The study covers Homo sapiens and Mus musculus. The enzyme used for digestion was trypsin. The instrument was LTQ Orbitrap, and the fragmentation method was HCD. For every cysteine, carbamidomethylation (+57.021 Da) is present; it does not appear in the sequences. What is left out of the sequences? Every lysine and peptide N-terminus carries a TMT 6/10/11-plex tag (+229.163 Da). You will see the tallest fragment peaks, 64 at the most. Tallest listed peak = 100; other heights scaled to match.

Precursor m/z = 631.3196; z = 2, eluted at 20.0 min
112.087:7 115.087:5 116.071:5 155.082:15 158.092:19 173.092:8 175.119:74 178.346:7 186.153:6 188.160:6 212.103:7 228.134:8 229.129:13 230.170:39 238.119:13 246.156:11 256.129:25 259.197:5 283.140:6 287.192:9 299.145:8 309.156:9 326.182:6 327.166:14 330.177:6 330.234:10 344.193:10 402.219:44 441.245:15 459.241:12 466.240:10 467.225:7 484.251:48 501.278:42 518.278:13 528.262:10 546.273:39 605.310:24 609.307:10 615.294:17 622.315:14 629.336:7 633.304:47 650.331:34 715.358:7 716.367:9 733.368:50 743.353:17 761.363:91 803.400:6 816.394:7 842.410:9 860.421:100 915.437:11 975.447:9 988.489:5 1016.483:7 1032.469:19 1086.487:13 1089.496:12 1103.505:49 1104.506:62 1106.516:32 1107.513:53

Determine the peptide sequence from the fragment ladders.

Precursor record: m/z 631.3196 | charge 2+ | neutral mass 1260.625 Da.

y ladder, starting at 19.018 for water plus a proton, read from the C-terminus:
y1 175.119: +156.101 = R
y2 246.156: +71.037 = A
y? 501.278: +255.122 = a gap, not read here
y? 629.336: +128.058 = Q
y? 716.367: +87.031 = S
y? 803.400: +87.033 = S
y? 860.421: +57.021 = G
y? 975.447: +115.026 = maybe D
Delta (MH+ - last y): 286.18 = G with the terminal +229.16

We read the b series from the N-terminus, starting from a proton (1.007):
b1 287.192: +286.185 = G with the terminal +229.16
b2 402.219: +115.027 = maybe D
b3 459.241: +57.022 = G
b4 546.273: +87.032 = S
b5 633.304: +87.031 = S
b6 761.363: +128.059 = Q
b8 915.437: +154.074 = a gap, perhaps G + P
b9 1016.483: +101.046 = T
From the final b ion to the whole peptide (MH+ minus water): 227.14 = a gap, perhaps A + R, or L/I + N, or Q + V

Partial sequence: G<gap 115.027>GSSQ<gap 154.074>TAR.

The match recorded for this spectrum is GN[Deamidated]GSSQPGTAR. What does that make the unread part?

Gap 115.027 -> N[Deamidated] (115.027)
Gap 154.074 -> PG (154.074)
The whole peptide comes to 1260.626 Da, against 1260.625 measured.

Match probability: 99%
Peaks accounted for: 860.421 is y_9 | 761.363 is b_6 | 175.119 is y_1 | 733.368 is a_6 | 484.251 is y_5-NH3 | 633.304 is b_5 | 402.219 is b_2 | 501.278 is y_5 | 230.170 is whole tag | 546.273 is b_4 | 256.129 is internal PGT | 605.310 is a_5 | 158.092 is y_1-NH3 | 743.353 is b_6-H2O | 615.294 is b_5-H2O | 155.082 is internal PG | 327.166 is internal PGTA | 622.315 is prec-H2O²⁺ | 238.119 is internal PGT-H2O | 518.278 is a_4 | 229.129 is y_2-NH3 | 459.241 is b_3 | 246.156 is y_2 | 915.437 is b_8 | 528.262 is b_4-H2O | 716.367 is y_7 | 842.410 is y_9-H2O | 975.447 is y_10 | 287.192 is b_1 | 173.092 is internal TA | 112.087 is Imm-R-NH3 | 629.336 is y_6 | 1016.483 is b_9 | 803.400 is y_8 | 330.177 is y_3-NH3 | 283.140 is internal QPG | 988.489 is a_9 | 259.197 is a_1